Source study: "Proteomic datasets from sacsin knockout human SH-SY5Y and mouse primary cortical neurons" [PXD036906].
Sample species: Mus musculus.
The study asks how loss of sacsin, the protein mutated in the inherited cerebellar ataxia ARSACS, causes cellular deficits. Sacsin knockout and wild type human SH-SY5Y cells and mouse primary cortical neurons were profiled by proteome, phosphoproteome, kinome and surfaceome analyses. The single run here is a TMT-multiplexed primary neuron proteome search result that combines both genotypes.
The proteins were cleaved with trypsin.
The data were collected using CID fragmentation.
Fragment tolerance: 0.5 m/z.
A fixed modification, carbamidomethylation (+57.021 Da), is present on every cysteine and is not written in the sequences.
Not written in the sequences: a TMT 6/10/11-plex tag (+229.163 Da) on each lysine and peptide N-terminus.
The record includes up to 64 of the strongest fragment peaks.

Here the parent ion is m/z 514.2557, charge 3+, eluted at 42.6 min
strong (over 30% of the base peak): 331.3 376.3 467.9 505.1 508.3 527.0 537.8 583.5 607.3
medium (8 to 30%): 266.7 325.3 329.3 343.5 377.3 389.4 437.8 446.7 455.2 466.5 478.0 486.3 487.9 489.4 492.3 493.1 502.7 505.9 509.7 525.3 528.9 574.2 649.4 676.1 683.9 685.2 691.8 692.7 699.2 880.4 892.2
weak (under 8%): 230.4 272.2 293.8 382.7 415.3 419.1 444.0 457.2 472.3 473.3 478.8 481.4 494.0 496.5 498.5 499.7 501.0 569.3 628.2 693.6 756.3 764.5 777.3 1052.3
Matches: {"DGNCTDCIK": "high, 95%"}
Modified residues: only the fixed ones
Formula: C56[13C]8H107N15[15N]2O22S2
Explained intensity: 40%
Cleavages seen: 4 of 8
Protein: Mitochondrial import receptor subunit TOM34 (Tomm34, Q9CYG7)
Assignments: y3²⁺ (325.3), y1 (376.3), y1 M+1 (377.3), y4²⁺ (382.7), b5²⁺ (389.4), b6-H2O²⁺ (437.8), b6²⁺ (446.7), y2-NH3 (472.3), y2 (489.4), parent-H2O³⁺ (508.3), b7²⁺ (527.0), b8-H2O²⁺ (574.2), b8²⁺ (583.5), y3 (649.4), y4 (764.5), b5 (777.3), b6 (892.2), b7 (1052.3)